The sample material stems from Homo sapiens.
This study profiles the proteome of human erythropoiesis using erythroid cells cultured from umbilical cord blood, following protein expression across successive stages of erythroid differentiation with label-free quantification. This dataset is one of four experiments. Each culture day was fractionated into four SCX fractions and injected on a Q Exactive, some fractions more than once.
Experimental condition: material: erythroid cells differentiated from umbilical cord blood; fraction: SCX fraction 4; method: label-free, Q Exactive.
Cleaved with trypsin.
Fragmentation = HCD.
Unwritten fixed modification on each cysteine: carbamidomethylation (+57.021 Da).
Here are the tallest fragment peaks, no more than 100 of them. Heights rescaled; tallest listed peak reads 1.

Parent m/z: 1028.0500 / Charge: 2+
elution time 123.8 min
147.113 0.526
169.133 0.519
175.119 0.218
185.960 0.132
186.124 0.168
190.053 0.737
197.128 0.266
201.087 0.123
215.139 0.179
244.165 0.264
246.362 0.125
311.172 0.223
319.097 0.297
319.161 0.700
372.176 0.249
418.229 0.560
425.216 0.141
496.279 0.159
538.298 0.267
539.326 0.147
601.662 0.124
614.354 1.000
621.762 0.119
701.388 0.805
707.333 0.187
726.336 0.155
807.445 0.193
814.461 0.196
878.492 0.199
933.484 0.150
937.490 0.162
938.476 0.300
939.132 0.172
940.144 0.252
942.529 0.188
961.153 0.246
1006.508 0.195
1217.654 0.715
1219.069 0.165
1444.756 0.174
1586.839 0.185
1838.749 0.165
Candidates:
1) EGLPVNNIFQQISPVVGDK selected as M+1	leaning
2) EGLPVN[Deamidated]NIFQQISPVVGDK	doubtful
Precursor neutral mass: 2054.085 Da (M+1 peak)
Annotated peaks (best match):
y1 147.113
int(PV-CO) 169.133
int(PV) 197.128
int(PVN) 311.172
y3 319.161
y4 418.229
int(PVNN) 425.216
b5 496.279
int(PVNNI) 538.298
y6 614.354
y7 701.388
b7-NH3 707.333
y8 814.461
y9 942.529
y11 1217.654
y13 1444.756